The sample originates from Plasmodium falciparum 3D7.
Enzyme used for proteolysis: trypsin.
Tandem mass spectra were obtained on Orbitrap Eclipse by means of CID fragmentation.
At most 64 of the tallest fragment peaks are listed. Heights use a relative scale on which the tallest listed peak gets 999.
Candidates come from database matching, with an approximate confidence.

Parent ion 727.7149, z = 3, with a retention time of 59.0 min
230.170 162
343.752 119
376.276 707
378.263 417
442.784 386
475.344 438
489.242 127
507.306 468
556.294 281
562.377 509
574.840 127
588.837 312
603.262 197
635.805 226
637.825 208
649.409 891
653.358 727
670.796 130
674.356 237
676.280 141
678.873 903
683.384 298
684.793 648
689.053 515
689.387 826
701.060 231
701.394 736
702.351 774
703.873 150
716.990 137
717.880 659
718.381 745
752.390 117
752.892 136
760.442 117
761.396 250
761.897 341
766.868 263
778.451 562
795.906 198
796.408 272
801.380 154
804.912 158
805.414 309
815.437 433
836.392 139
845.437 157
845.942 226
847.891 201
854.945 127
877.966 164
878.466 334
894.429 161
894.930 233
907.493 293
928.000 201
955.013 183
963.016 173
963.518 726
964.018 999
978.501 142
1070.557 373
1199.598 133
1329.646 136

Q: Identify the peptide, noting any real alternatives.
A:
1. [TMT6plex]-VK[TMT6plex]S[Phospho]EEYEESSVK[TMT6plex] (confidence 0.99)

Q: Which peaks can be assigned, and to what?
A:
intact tag: 230.170
b(2)++: 343.752
y(1)+: 376.276
b(3)-H3PO4++: 378.263
b(4)-H3PO4++: 442.784
y(2)+: 475.344
b(5)-H3PO4++: 507.306
b(5)++: 556.294
y(3)+: 562.377
b(6)-H3PO4++: 588.837
b(6)++: 637.825
y(4)+: 649.409
b(7)-H3PO4++: 653.358
b(7)++: 702.351
b(8)-H3PO4++: 717.880
b(8)-H3PO4++ isotope: 718.381
y(5)-H2O+: 760.442
b(9)-H3PO4++: 761.396
b(9)-H3PO4++ isotope: 761.897
b(8)++: 766.868
y(5)+: 778.451
b(9)-H2O++: 801.380
b(10)-H3PO4++: 804.912
y(11)-H3PO4++: 877.966
y(11)-H3PO4++ isotope: 878.466
b(11)-H2O++: 894.429
b(11)-NH3++: 894.930
y(6)+: 907.493
y(7)+: 1070.557
y(8)+: 1199.598

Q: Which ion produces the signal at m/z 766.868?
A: At m/z 766.868 the ion is b(8)++, which denotes the first 8 residues (VKSEEYEE), charge 2+.

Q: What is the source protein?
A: RING-type domain-containing protein (PF3D7_0103300, B9ZSI0), residues 463 to 474.

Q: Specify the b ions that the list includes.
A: b2, b5, b6, b7 and b8.

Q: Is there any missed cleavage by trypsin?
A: 1, after K2.